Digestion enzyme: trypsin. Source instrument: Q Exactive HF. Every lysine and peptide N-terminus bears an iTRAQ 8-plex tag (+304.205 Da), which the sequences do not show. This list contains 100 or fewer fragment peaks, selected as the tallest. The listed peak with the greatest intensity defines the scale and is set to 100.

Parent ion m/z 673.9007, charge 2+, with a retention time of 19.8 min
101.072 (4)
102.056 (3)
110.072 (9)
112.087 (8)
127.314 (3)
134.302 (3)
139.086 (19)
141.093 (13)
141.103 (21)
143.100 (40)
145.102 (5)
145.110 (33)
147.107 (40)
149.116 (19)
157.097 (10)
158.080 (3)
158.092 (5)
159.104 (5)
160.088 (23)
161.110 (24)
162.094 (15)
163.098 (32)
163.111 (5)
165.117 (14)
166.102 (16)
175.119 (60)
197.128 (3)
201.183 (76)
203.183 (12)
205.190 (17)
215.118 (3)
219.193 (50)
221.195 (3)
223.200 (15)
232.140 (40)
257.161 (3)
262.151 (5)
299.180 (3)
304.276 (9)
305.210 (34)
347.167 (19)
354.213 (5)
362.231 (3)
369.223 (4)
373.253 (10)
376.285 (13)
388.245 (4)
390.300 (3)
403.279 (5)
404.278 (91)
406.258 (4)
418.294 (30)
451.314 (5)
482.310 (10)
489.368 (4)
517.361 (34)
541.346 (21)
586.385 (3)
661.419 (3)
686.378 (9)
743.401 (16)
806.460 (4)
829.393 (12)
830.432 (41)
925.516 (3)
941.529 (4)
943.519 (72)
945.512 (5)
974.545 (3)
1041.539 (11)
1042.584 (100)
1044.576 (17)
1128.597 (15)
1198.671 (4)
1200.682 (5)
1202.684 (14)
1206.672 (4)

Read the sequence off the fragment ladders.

The precursor at m/z 673.9007 with charge 2+ has a neutral mass of 1345.787 Da.

y ladder, read from the C-terminal end, beginning with water plus a proton (19.018):
y1 175.119: +156.101 = R
y3 373.253: +198.134 = perhaps V + V
y? 686.378: +313.125 = an unread stretch
y? 743.401: +57.023 = G
y? 830.432: +87.031 = S
y? 943.519: +113.087 = L/I
Last y ion to whole peptide (MH+): 403.28 = V with the terminal +304.21

From the N-terminus, the b series, with one proton (1.007) as its origin:
b1 404.278: +403.271 = V with the terminal +304.21
b2 517.361: +113.083 = L/I
b4 661.419: +144.058 = a gap, perhaps G + S
b? 974.545: +313.126 = an unread stretch
Last b -> MH+ - H2O (whole peptide): 354.24 = an unread stretch

Putting the steps together: VLSG[313.126 Da][198.134 Da]R. This is not a full sequence. L = Leu or Ile.

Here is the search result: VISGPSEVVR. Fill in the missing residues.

313.126: PSE, 313.127 by calculation
198.134: VV, 198.137 by calculation
Total: 1345.787 Da calculated, 1345.787 Da from the precursor.

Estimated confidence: 99%
Explained peaks: 175.119 y1+, 373.253 y3+, 686.378 y6+, 743.401 y7+, 830.432 y8+, 943.519 y9+, 404.278 b1+, 517.361 b2+, 661.419 b4+, 974.545 b7+, 158.092 y1-NH3+, 257.161 y2-NH3+, 925.516 y9-H2O+, 586.385 b3-H2O+, 376.285 a1+, 489.368 a2+, 102.056 immonium E, 112.087 immonium R-NH3, 305.210 whole tag